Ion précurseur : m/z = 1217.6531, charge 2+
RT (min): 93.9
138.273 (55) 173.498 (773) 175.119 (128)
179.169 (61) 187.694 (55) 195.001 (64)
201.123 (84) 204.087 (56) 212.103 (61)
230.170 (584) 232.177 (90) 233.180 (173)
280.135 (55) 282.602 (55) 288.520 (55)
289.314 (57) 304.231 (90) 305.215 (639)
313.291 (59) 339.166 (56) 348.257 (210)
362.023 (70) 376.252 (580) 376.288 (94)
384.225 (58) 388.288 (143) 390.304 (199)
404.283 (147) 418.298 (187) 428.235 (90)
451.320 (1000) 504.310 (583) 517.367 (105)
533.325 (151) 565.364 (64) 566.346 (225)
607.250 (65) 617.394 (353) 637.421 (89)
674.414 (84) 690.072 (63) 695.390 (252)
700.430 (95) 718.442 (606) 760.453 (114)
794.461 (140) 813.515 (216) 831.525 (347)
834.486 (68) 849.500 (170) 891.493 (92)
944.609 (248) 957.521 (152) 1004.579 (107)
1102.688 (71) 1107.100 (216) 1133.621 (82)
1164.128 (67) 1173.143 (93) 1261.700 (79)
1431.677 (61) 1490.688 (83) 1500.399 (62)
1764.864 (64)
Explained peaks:
451.320 y1
566.346 y2
695.390 y3
794.461 y4
957.521 y5
1490.688 y10
376.252 b1
504.310 b2
617.394 b3
718.442 b4
831.525 b5
944.609 b6
1102.688 b8
700.430 b4-18
813.515 b5-18
348.257 a1
305.215 cleaved tag
Possible sequences:
#1 [TMTpro]-AQLTLLGTEMDYVEDK[TMTpro] - 0.99
Precursor mass error: -1.7 ppm
Explained intensity: 51%
Taxon: Rattus norvegicus

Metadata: Material from Rattus norvegicus was analysed. The sample: material: whole brain. Peptides were produced with trypsin as the protease. Data were collected with HCD fragmentation on Orbitrap Fusion.